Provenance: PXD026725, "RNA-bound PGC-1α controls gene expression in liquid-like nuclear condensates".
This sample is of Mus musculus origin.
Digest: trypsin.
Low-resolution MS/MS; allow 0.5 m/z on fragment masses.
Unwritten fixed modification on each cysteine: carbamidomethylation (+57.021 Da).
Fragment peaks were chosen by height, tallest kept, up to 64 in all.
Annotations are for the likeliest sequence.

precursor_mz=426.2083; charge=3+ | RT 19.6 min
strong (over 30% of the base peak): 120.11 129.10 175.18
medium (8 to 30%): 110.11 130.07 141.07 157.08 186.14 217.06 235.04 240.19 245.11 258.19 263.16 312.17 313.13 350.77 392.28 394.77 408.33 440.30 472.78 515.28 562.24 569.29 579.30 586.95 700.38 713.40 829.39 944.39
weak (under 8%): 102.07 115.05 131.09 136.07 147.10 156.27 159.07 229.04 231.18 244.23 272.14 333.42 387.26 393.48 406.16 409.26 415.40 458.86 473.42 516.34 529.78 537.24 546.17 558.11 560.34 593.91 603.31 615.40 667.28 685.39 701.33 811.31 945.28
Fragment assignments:
imm H 110.11
imm F 120.11
y1-H2O+ or y2++ 157.08
y1+ 175.18
b2+ 186.14
y2+ 312.17
y5++ 350.77
y6++ 415.40
y3+ 440.30
y7++ 472.78
y8++ 546.17
y4+ 569.29
y5+ 700.38
y6+ 829.39
y7+ 944.39
y7+ M+1 945.28
Peptide call: GKFDEMEKHR, probability 99%
Mods: none
Error: +0.1 ppm
Bond coverage: 8 of 9
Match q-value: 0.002
Organism: Mus musculus